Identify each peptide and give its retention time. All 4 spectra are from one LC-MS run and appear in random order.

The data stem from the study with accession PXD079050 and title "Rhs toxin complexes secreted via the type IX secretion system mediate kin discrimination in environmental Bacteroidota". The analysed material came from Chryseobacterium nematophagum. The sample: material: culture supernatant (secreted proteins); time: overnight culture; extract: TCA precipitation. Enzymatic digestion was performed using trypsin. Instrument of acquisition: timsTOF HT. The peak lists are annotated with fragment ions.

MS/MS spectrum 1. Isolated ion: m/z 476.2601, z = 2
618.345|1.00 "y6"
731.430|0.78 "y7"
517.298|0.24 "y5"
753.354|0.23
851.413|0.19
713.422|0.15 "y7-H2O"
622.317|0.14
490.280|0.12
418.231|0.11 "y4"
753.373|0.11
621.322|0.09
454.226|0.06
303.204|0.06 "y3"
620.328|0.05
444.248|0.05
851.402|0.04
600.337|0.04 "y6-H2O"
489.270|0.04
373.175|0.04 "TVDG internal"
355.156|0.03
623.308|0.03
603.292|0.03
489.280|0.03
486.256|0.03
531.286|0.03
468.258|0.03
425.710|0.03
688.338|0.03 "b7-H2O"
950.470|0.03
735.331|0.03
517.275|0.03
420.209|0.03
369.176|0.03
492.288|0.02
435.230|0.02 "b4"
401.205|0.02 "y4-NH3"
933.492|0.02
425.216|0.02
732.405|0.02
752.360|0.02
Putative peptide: GYLTVDGVK
Confidence: almost certain, 99%
Competing matches: none
tR = 30.9 min

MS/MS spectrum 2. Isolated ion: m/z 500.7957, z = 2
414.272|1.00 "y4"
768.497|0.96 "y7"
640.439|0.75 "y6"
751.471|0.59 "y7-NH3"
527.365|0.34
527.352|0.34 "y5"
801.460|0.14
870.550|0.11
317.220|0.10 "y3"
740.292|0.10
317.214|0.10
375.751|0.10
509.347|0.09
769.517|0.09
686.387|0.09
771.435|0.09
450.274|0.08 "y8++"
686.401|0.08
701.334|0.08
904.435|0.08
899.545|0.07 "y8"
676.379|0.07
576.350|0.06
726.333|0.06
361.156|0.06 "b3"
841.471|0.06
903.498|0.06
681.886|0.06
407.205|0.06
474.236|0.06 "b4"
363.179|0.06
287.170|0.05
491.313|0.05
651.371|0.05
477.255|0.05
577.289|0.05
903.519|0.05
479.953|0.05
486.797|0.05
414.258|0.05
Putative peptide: TMQLLPGIK
Confidence: almost certain, 99%
Competing matches: none
tR = 41.9 min

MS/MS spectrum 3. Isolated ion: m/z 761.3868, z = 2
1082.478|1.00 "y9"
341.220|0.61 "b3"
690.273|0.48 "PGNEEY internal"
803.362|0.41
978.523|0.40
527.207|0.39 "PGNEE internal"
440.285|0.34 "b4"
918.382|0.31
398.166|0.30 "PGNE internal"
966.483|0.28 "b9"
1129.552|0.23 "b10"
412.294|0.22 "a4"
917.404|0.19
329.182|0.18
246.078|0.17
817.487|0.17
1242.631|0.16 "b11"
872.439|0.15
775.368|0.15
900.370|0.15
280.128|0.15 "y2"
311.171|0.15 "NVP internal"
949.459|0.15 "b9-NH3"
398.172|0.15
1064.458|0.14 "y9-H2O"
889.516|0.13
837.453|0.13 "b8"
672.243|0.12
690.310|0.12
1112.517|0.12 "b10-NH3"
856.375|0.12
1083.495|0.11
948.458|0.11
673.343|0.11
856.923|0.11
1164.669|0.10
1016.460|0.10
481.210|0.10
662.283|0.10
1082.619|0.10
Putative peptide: IINVPGNEEYLNF
Confidence: almost certain, 99%
Competing matches: none
tR = 53.1 min

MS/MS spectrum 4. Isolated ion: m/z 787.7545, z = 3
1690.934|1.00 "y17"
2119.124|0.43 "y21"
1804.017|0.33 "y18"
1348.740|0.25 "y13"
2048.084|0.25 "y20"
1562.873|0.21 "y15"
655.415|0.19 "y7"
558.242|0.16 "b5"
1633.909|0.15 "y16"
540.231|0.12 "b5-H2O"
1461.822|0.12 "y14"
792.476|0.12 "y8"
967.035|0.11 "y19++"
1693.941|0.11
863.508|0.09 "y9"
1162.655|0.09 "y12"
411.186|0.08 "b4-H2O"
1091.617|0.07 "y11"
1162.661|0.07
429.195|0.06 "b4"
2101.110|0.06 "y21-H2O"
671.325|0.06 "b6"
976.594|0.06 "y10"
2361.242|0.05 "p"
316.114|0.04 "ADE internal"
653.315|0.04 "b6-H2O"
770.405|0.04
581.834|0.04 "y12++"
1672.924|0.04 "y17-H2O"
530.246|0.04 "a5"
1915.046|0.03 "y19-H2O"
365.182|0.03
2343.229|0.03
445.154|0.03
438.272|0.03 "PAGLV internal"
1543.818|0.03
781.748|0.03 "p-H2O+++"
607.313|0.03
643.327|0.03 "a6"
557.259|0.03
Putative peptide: EIADEIGATLWADIAHPAGLVAK
Confidence: almost certain, 99%
Competing matches: none
tR = 68.8 min